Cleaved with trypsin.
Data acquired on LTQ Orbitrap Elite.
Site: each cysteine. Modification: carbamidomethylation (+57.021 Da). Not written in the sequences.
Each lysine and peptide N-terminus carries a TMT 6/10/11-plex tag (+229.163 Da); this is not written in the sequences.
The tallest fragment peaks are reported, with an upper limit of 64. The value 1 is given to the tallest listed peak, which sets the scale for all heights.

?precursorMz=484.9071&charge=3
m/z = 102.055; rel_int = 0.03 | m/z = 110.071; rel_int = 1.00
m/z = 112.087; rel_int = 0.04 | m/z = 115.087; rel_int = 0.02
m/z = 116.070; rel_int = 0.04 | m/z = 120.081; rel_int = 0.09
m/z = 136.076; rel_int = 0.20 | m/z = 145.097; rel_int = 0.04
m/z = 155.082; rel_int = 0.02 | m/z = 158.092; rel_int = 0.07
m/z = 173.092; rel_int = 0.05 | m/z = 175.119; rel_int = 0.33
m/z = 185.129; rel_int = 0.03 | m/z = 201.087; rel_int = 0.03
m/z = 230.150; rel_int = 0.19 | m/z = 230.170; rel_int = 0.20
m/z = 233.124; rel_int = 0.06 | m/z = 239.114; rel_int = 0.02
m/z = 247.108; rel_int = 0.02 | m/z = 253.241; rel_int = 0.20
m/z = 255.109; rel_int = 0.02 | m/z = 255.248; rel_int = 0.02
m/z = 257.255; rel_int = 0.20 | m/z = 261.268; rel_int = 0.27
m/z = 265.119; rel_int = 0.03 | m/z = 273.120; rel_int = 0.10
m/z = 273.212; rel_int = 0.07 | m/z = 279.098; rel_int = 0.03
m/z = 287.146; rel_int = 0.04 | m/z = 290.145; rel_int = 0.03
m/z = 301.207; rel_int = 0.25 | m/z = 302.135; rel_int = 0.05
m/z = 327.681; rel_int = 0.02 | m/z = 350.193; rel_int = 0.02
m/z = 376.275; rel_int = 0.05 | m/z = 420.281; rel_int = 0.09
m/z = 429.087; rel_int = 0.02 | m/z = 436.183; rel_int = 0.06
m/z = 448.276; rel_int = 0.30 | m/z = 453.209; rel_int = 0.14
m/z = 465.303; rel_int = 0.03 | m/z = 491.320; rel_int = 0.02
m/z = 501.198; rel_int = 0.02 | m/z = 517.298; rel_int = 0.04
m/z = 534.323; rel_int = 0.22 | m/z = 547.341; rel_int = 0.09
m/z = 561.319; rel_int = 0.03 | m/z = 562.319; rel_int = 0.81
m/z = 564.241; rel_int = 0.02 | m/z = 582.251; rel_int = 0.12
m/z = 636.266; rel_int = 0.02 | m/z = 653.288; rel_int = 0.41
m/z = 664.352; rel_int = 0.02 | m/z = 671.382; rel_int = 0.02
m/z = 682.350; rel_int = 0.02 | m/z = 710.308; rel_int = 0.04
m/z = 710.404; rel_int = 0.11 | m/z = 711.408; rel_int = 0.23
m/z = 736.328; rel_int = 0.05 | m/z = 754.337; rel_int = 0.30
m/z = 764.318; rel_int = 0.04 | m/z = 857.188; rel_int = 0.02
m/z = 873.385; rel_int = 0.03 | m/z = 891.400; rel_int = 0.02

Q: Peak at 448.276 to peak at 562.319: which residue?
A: The residue mass of asparagine (N) is 114.043, which matches the gap of 114.043.

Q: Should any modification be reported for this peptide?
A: No.

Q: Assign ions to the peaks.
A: y1 = 175.119 | y2 = 290.145 | y3 = 453.209 | y4 = 582.251 | y5 = 653.288 | y6 = 754.337 | y7 = 891.400 | b1 = 301.207 | b2 = 448.276 | b3 = 562.319 | b4^2+ = 350.193 | y1-NH3 = 158.092 | y2-NH3 = 273.120 | y3-NH3 = 436.183 | y4-H2O = 564.241 | y5-NH3 = 636.266 | y6-H2O = 736.328 | y7-H2O = 873.385 | b4-NH3 = 682.350 | a1 = 273.212 | a2 = 420.281 | a3 = 534.323 | internal TA-CO = 145.097 | internal TA-H2O = 155.082 | internal TA = 173.092 | internal AE = 201.087 | internal HT = 239.114 | internal YD = 279.098 | internal TAE = 302.135 | immonium E = 102.055 | immonium H = 110.071 | immonium R-NH3 = 112.087 | immonium F = 120.081 | immonium Y = 136.076 | cleaved tag = 230.170

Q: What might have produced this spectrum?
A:
* AFNHTAEYDR (0.99)

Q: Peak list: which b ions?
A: b1, b2, b3 and b4.

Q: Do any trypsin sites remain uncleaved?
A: Missed cleavages: none.